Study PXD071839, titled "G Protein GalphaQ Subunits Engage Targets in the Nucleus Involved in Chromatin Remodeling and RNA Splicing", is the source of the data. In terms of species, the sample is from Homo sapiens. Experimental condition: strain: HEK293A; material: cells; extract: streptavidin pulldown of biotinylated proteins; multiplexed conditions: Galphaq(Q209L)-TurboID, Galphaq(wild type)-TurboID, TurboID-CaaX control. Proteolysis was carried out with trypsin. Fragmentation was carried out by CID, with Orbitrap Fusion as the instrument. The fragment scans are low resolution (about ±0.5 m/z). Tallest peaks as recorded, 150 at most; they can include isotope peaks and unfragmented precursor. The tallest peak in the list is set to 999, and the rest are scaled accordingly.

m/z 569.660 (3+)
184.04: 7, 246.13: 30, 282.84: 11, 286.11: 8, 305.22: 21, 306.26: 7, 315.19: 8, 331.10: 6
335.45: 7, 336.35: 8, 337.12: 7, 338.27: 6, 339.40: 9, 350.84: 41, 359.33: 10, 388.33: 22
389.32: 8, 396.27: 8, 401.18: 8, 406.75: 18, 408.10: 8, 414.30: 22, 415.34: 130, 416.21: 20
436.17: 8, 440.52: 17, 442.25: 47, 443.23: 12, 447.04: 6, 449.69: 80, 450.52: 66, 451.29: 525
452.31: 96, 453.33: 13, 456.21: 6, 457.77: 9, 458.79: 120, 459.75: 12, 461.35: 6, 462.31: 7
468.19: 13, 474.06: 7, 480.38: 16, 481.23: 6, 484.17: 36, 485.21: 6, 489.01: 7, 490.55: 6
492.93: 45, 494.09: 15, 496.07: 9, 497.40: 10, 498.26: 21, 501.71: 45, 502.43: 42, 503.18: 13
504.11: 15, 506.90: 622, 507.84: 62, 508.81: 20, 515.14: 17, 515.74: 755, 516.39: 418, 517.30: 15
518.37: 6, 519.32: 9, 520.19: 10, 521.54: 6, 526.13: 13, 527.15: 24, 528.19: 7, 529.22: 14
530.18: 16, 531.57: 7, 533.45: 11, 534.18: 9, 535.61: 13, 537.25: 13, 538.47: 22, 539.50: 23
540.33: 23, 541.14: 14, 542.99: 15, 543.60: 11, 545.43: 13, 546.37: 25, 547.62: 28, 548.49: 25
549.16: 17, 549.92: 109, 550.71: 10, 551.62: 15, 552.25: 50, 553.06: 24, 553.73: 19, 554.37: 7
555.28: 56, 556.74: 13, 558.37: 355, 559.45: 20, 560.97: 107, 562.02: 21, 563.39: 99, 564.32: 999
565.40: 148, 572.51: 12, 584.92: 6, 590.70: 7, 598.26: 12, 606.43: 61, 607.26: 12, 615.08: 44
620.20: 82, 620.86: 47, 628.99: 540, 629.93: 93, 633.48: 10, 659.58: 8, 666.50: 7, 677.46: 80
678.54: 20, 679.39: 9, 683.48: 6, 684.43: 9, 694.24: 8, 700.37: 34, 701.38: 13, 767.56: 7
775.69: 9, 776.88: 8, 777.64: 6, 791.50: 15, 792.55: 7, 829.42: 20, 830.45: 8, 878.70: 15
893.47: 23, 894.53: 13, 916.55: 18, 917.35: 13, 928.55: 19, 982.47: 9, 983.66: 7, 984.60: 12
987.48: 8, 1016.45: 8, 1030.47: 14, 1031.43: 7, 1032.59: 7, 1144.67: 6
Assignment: [+304.2071]-HEEESNILK[+304.2071]
Confidence in the match: confident, 99%
Runners-up: none
Elemental formula: C62[13C]14H125N15[15N]4O24 | Explained intensity: 60% | Bond coverage: 7 of 8 | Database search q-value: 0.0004 | Protein's organism: Homo sapiens | Order not shown by the fragments: none
Marked peaks: 564.32 y2, 515.74 b6 2+, 506.90 b6-H2O 2+, 628.99 b8 2+, 451.29 y1, 565.40 y2 13C, 415.34 b4 2+, 458.79 b5 2+, 563.39 b7-H2O 2+, 452.31 y1 13C, 620.20 b8-H2O 2+ or b8-NH3 2+, 449.69 b5-H2O 2+, 677.46 y3, 442.25 b1, 350.84 b3 2+, 700.37 b3, 546.37 y2-H2O, 414.30 a1, 678.54 y3 13C, 829.42 b4, 701.38 b3 13C, 443.23 b1 13C, 830.45 b4 13C